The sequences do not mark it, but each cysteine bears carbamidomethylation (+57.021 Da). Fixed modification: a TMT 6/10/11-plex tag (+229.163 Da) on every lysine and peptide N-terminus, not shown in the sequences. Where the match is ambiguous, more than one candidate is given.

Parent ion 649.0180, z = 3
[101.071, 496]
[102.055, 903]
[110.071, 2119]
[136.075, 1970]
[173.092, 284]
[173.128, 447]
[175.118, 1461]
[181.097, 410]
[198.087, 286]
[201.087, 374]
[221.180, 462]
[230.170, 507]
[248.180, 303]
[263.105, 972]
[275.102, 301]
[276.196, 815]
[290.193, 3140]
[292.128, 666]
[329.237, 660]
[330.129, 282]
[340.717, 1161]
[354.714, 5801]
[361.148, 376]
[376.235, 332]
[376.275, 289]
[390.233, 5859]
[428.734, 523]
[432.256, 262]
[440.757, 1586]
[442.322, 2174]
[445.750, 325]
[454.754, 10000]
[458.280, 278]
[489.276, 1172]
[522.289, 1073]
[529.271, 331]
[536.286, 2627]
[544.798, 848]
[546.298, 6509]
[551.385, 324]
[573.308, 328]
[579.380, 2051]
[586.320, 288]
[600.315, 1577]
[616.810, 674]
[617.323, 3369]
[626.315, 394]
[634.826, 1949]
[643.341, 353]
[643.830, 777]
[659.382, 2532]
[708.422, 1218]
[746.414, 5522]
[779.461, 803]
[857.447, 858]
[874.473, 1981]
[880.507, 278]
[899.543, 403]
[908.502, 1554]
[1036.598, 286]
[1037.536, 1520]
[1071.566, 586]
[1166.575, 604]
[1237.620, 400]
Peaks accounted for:
b6++	454.754
y6+	546.298
b5++	390.233
b4++	354.714
y8+	746.414
b3++	290.193
b7++	536.286
y7+	659.382
b2+	442.322
imm(H)	110.071
b3+	579.380
y9+	874.473
imm(Y)	136.075
b9-H2O++	634.826
b8++	600.315
b6+	908.502
y10+	1037.536
y1+	175.118
b4+	708.422
y5+	489.276
imm(E)	102.055
y9-NH3+	857.447
b5+	779.461
b9++	643.830
internal YQ	292.128
b1+	329.237
y11+	1166.575
b7+	1071.566
y9-H2O++	428.734
intact tag	230.170
imm(Q)	101.071
y12+	1237.620
internal EA	201.087
p-NH3+++	643.341
y6-NH3+	529.271
b6-H2O++	445.750
a3+	551.385
internal EA-CO	173.092
internal EAE	330.129
a6+	880.507
y4+	432.256
Rank 1: VLHEAEYQSIGGGSIR 0.99
Modified residues: only the fixed ones | Error: +2.8 ppm | Share of listed intensity explained: 82% | Bond coverage: 13 of 15 | Stretches of unproven order: G13-I15

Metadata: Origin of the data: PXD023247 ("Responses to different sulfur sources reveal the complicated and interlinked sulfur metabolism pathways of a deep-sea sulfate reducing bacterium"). The sample was prepared from Oceanidesulfovibrio marinus. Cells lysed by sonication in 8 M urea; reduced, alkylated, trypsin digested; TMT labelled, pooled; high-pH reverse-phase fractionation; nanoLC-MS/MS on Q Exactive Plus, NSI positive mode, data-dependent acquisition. Experimental condition: run type: fraction series; strain: CS1; material: cells. The enzyme used for digestion was trypsin. Mass spectrometer Q Exactive Plus, fragmentation HCD.